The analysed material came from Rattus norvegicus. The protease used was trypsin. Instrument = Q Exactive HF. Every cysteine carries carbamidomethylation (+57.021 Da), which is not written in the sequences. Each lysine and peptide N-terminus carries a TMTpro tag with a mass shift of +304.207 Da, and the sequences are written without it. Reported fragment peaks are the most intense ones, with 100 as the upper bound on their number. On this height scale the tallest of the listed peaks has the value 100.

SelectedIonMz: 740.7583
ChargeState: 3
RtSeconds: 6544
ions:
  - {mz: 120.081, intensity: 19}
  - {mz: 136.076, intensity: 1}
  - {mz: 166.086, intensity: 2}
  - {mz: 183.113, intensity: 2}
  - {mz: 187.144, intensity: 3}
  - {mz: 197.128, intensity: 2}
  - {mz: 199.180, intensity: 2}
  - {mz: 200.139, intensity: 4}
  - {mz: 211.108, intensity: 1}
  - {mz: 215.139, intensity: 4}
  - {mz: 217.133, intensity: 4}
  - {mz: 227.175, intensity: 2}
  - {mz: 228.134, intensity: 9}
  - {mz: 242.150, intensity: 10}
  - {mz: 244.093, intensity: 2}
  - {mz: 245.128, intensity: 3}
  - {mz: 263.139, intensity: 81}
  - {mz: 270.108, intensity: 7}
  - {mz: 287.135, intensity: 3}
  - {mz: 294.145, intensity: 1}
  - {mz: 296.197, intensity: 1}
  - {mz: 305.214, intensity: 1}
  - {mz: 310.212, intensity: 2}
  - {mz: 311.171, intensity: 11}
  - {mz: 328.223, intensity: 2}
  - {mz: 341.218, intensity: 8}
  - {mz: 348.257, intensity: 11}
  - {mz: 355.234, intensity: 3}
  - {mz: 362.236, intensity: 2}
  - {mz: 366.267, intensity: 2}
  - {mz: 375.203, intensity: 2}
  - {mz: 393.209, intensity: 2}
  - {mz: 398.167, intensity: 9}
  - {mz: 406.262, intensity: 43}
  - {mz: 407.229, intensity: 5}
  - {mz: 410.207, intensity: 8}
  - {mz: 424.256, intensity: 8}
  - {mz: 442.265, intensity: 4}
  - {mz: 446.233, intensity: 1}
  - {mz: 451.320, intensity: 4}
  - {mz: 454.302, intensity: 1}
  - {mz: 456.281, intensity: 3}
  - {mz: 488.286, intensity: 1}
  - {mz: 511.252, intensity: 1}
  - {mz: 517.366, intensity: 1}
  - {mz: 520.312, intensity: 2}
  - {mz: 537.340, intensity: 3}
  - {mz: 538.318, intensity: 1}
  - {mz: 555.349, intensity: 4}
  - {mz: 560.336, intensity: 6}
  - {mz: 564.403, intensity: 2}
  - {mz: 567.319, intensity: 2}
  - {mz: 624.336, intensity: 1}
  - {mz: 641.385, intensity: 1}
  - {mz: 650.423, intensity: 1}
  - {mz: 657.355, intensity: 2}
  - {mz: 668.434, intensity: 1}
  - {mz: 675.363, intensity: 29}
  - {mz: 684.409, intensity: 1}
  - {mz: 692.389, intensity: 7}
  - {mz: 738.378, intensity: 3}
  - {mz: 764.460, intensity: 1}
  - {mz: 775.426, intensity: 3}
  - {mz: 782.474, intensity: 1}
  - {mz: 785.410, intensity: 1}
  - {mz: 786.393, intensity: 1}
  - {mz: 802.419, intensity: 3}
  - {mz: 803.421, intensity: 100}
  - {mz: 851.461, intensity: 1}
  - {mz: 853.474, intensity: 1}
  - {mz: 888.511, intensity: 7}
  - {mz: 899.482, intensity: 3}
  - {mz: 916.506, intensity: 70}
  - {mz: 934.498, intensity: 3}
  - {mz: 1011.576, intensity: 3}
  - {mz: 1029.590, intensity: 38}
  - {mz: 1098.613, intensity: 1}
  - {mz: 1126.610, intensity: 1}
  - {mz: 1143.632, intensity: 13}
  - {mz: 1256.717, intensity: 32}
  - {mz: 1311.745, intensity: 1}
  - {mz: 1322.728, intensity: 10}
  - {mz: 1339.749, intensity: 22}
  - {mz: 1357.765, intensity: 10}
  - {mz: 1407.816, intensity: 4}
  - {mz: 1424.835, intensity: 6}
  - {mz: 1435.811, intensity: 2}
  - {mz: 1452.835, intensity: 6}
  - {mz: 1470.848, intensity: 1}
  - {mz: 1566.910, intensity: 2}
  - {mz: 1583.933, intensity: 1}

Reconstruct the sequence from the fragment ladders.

Precursor neutral mass is 2219.253 Da (m/z 740.7583, charge state 3+).

We read the y series from the C-terminus, starting from water plus a proton (19.018):
y1 166.086: +147.068 = F
y2 263.139: +97.053 = P
y3 410.207: +147.068 = F
Difference between MH+ and the last y ion: 1810.05 = an unresolved gap

b series, reading in from the N-terminus, initial value a proton (1.007):
b1 406.262: +405.255 = T with the terminal +304.21
b3 560.336: +154.074 = maybe G + P; order not shown
b4 675.363: +115.027 = D
b5 803.421: +128.058 = Q
b6 916.506: +113.085 = L/I
b7 1029.590: +113.084 = L/I
b8 1143.632: +114.042 = N
b9 1256.717: +113.085 = L/I
b10 1357.765: +101.048 = T
b11 1470.848: +113.083 = L/I
b12 1583.933: +113.085 = L/I

From b 1583.933, y 410.207 and the neutral mass: 227.13 = maybe A + R, or L/I + N, or Q + V; order not shown

From these steps alone: T[154.074]DQLLNLTLL[227.13]FPF. Read L as L or I.

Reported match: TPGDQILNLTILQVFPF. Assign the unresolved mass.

The gap of 154.074 is PG, calculated 154.074.
The gap of 227.13 is QV, calculated 227.127.
The whole peptide comes to 2219.253 Da, against 2219.253 measured.

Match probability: 99%
Fragment assignments: imm(F) (120.081), y1 (166.086), internal-LT-CO (187.144), internal-LT-H2O (197.128), internal-IL-CO (199.180), internal-LN-CO (200.139), internal-LT (215.139), internal-IL (227.175), internal-LN (228.134), internal-QI (242.150), internal-DQ (244.093), y2-H2O (245.128), y2 (263.139), internal-PGD (270.108), cleaved tag (305.214), internal-LTI-H2O (310.212), internal-LTI (328.223), internal-ILN (341.218), internal-QIL (355.234), internal-QVF (375.203), internal-PGDQ (398.167), b1 (406.262), y3 (410.207), internal-LNLT (442.265), internal-ILNL (454.302), internal-TILQ (456.281), internal-LQVF (488.286), internal-PGDQI (511.252), b3 (560.336), internal-PGDQIL (624.336), b4-H2O (657.355), b4 (675.363), a5 (775.426), b5-H2O (785.410), b5-NH3 (786.393), b5 (803.421), a6 (888.511), b6-NH3 (899.482), b6 (916.506), b7-H2O (1011.576), b7 (1029.590), b8-NH3 (1126.610), b8 (1143.632), b9 (1256.717), b10-H2O (1339.749), b10 (1357.765), b11-H2O (1452.835), b11 (1470.848), b12-NH3 (1566.910), b12 (1583.933)